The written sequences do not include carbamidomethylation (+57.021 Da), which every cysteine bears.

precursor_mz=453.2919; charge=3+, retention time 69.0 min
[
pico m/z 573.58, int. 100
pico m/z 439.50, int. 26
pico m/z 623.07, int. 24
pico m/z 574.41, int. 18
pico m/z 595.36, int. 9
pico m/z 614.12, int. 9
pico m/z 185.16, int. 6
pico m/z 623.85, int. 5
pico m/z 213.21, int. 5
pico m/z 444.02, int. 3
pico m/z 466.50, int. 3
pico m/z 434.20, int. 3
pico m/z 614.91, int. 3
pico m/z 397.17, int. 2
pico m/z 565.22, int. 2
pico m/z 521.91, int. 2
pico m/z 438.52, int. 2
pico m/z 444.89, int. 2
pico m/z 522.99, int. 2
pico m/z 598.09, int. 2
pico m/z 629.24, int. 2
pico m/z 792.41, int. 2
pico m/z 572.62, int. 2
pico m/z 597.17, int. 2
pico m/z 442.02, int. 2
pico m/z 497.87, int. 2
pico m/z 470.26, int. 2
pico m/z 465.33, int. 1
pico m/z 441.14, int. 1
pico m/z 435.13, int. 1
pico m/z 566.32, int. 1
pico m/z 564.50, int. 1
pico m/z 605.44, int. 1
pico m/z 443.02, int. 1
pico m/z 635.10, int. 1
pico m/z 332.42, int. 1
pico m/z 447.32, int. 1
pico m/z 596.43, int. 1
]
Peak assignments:
ion	m/z
y7^2	466.50
y9^2	573.58
y10^2	623.07
b2	213.21
y10-18^2	614.12
a2	185.16
First choice: IVTLFWKPLLK
Confidence: high, 99%
Calculated monoisotopic mass: 1356.8533 Da
Precursor mass error: +0.4 ppm
Matched intensity: 58%
From protein: Oncostatin-M-specific receptor subunit beta (Osmr, O70458)
Protein positions: 445-455
Measured neutral mass: 1356.854 Da

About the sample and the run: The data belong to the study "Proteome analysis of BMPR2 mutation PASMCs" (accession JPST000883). In terms of species, the sample is from Mus musculus. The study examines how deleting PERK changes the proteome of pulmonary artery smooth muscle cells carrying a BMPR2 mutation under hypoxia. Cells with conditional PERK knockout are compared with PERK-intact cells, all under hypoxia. Experimental condition: material: pulmonary artery smooth muscle cells; treatment: hypoxia. The sample was digested using trypsin. The instrument in this experiment was Orbitrap Fusion ETD. Fragment masses are of low resolution, good to about 0.5 m/z.